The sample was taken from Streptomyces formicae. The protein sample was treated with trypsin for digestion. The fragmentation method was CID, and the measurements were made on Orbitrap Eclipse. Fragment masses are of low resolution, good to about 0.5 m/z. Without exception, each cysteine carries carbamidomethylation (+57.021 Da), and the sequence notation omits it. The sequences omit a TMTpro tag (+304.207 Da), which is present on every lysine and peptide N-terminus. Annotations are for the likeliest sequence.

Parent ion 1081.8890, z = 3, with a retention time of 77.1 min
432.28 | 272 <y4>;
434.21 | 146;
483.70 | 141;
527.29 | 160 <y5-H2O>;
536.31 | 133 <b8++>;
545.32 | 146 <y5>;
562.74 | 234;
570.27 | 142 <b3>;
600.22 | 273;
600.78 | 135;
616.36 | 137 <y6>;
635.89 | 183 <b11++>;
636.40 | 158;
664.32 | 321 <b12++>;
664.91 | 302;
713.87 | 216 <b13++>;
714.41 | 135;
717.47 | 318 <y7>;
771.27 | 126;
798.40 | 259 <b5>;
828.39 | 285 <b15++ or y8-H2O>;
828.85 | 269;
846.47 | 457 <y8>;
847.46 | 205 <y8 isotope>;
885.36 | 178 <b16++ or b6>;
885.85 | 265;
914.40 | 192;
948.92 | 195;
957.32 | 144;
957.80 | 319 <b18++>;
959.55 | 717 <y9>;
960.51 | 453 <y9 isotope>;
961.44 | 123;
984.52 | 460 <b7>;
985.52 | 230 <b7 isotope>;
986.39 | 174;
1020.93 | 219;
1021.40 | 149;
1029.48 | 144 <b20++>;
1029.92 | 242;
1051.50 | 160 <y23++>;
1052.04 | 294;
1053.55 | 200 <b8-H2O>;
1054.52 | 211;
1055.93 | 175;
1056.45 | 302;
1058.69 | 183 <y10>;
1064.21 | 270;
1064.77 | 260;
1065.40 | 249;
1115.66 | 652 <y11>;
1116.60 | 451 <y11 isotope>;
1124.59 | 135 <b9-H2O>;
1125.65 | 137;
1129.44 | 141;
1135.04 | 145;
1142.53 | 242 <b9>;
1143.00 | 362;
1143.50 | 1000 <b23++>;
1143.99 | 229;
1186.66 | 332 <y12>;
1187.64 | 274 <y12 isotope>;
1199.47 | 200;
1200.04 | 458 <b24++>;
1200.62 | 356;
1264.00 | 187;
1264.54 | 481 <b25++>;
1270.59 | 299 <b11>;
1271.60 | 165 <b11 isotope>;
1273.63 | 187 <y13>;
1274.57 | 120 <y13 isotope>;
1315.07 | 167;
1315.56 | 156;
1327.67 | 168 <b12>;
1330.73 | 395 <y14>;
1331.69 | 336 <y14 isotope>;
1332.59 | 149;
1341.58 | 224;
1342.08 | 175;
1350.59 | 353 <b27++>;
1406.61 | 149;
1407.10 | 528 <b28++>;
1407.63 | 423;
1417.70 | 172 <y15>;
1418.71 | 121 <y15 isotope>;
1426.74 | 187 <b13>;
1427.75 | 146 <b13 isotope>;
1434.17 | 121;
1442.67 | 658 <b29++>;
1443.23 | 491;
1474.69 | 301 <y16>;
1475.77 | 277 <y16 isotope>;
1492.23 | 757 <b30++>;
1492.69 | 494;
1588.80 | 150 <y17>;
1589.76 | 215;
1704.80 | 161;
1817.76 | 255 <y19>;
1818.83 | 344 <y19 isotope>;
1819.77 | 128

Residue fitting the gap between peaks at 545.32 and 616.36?
Difference 71.04, in line with alanine (A) (residue mass 71.04).

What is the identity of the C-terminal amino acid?
The residue is arginine (R).

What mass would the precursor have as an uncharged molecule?
That works out to 3242.645 Da: (m/z − 1.00728) × 3.

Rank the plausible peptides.
* GAHLDSVSAGAGVNDNGSGSAGVLETALAVSR - 99%

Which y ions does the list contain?
y4, y5, y6, y7, y8, y9, y10, y11, y12, y13, y14, y15, y16, y17, y19 and y23.

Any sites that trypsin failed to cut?
No missed cleavages.

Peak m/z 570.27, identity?
m/z 570.27: b3, the first 3 residues (GAH), charge 1+.

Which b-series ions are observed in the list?
b3, b5, b7, b8, b9, b11, b12, b13, b18, b20, b23, b24, b25, b27, b28, b29 and b30.